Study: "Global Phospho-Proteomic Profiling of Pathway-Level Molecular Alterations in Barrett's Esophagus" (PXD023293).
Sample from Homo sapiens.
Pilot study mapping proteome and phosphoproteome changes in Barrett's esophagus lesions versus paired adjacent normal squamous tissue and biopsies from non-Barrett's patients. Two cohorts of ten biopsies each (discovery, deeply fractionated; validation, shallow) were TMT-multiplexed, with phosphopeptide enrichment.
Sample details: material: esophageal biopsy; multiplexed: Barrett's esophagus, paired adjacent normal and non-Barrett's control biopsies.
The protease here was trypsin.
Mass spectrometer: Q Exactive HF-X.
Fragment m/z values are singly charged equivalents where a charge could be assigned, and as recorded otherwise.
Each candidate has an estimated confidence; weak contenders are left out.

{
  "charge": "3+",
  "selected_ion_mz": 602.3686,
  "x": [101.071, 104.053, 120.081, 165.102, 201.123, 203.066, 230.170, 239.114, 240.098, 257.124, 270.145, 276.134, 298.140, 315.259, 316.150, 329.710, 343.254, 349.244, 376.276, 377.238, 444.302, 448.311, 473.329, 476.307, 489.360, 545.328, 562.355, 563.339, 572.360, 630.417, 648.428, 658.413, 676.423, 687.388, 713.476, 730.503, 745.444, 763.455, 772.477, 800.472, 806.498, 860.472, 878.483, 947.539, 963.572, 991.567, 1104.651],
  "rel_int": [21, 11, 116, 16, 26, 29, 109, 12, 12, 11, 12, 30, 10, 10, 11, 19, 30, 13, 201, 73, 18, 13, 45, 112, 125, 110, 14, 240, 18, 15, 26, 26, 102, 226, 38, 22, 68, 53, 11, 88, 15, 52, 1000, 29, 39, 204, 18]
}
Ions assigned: 101.071 [imm. Q] | 120.081 [imm. F] | 230.170 [intact tag] | 315.259 [a1] | 343.254 [b1] | 376.276 [y1] | 444.302 [b2] | 489.360 [y2] | 572.360 [b3] | 687.388 [b4] | 713.476 [y4-NH3] | 730.503 [y4] | 772.477 [a5] | 800.472 [b5] | 947.539 [b6]
Candidate: (tmt)-ITQDIFQQLLK(tmt)
Reliability: 99%
Competing matches: none
Modifications: a TMT 6/10/11-plex tag on the N-terminus and a TMT 6/10/11-plex tag on K11 | Molecular formula: C78[13C]8H143N17[15N]2O22 | Theoretical neutral mass: 1804.0864 Da | Precursor error: -1.4 ppm | Intensity explained: 30% | Protein's organism: Homo sapiens | Neutral mass: 1804.084 Da